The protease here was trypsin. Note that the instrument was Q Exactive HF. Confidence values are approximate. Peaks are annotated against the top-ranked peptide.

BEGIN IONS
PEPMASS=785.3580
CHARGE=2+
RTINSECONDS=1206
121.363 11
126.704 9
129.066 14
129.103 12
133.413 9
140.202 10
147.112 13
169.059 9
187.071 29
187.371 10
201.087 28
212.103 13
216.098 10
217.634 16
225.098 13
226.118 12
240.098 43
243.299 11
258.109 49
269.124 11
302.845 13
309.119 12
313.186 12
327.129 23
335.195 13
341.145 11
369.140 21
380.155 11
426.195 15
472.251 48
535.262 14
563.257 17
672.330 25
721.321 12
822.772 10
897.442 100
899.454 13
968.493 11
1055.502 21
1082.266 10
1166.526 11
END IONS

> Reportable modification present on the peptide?
No modification to report.

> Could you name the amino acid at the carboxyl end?
Lysine, i.e. K.

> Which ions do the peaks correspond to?
897.442 (y8) | 258.109 (b3) | 472.251 (y4) | 240.098 (b3-H2O) | 187.071 (b2) | 201.087 (internal-AE) | 672.330 (y6) | 369.140 (b4-H2O) | 1055.502 (y10) | 563.257 (internal-PQAEH) | 426.195 (internal-PQAE) | 129.066 (internal-GA) | 147.112 (y1) | 225.098 (internal-HS) | 335.195 (y3) | 226.118 (internal-PQ) | 129.103 (y1-H2O) | 1166.526 (y11-NH3) | 968.493 (y9) | 216.098 (internal-QS) | 169.059 (b2-H2O)

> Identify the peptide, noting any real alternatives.
EGAEQSAPQAEHSTK (firm)